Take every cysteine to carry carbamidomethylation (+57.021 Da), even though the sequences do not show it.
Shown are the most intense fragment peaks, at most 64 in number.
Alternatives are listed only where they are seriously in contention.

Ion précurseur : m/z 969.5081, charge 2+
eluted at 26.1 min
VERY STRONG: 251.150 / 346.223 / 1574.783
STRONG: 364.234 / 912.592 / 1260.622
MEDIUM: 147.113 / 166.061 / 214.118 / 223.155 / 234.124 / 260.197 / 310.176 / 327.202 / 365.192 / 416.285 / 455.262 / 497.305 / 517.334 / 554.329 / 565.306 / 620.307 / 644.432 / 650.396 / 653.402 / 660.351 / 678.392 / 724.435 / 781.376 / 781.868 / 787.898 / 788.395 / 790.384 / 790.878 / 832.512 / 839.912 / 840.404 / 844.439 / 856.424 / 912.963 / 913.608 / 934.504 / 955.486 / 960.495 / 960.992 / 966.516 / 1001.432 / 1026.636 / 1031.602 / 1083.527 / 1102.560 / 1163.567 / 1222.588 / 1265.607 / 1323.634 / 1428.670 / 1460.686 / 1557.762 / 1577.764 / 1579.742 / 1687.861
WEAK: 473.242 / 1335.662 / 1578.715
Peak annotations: {"147.11": "y1 +K", "260.20": "y2 +L", "517.33": "y5 +SAV", "1163.57": "y11", "1260.62": "y12 +P", "1574.78": "y15 +SNL", "787.90": "y15++", "1687.86": "y16 +L", "844.44": "y16++", "912.96": "y17++ +H", "251.15": "b2 +IH", "364.23": "b3 +L", "565.31": "b5 +SN", "678.39": "b6 +L", "1579.74": "b15", "790.38": "b15++", "839.91": "b16++ +V", "1557.76": "y15-NH3", "346.22": "b3-H2O", "781.38": "b15-H2O++", "781.87": "b15-NH3++", "223.16": "a2", "650.40": "a6", "960.50": "precursor-H2O++", "960.99": "precursor-NH3++", "788.40": "y15++ isotope", "790.88": "b15++ isotope"}
Likeliest peptide: IHLSNLPHSGYSDSAVLK
Confidence: 99%
Elemental formula: C86H136N24O27; Matched intensity: 61%; From protein: Matrin-3 (MATR3, P43243); Location: 498-515; Precursor neutral mass: 1937.002 Da; Order not fixed by the main ion series: S4-N5, H8-D13, S14-A15

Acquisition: The biological source of the sample is Homo sapiens. Conditions of this sample: run type: fraction series; strain: Hep3B; material: cells; health: hepatocellular carcinoma; method: Q Exactive, data-dependent LC-MS/MS; fraction: fraction 9. The fragments were produced by HCD.